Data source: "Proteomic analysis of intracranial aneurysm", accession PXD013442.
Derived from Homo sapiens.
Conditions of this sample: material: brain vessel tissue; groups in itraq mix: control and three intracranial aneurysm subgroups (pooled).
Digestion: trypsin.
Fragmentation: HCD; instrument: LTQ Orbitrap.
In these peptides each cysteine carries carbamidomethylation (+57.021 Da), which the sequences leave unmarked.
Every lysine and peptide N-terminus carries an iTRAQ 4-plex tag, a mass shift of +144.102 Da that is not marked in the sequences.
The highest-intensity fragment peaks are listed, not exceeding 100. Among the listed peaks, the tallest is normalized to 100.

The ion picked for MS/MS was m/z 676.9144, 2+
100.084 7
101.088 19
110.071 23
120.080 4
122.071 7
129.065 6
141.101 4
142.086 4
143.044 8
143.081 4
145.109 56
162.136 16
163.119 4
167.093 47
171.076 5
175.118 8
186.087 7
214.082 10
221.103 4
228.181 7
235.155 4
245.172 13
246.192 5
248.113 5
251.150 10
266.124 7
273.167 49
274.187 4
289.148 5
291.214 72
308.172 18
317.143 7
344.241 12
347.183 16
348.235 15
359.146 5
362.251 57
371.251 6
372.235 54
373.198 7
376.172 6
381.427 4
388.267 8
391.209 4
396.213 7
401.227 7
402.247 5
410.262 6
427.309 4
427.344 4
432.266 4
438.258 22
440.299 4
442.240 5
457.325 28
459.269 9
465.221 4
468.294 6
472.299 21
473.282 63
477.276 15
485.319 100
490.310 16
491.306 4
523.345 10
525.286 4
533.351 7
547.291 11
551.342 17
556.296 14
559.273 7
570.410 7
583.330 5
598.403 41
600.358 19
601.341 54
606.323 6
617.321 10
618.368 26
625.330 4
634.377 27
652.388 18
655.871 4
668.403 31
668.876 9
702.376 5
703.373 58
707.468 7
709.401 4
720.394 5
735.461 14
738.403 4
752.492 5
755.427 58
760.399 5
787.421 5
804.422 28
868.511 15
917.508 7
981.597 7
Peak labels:
ion	m/z
y1+	291.21
y2+	362.25
y3+	490.31
y4+	618.37
y5+	755.43
y6+	868.51
y7+	981.60
y7++	491.31
b1+	273.17
b2+	372.24
b3+	485.32
b4+	598.40
b5+	735.46
b6++	432.27
y1-NH3+	274.19
y3-H2O+	472.30
y3-NH3+	473.28
y4-H2O+	600.36
y4-NH3+	601.34
y5-NH3+	738.40
b3-NH3+	468.29
a1+	245.17
a2+	344.24
a3+	457.33
a4+	570.41
a5+	707.47
precursor-NH3++	668.40
int. LH	251.15
int. HQ	266.12
int. HQQA	465.22
immonium H	110.07
intact tag	145.11
Possible peptides:
#1 QVLLHQQAK, probability 99%
PTMs: only the fixed ones | Molecular formula: C55[13C]6H105N17[15N]2O15 | Error: -2.7 ppm | Share of listed intensity explained: 58% | Residues the ladder does not order: none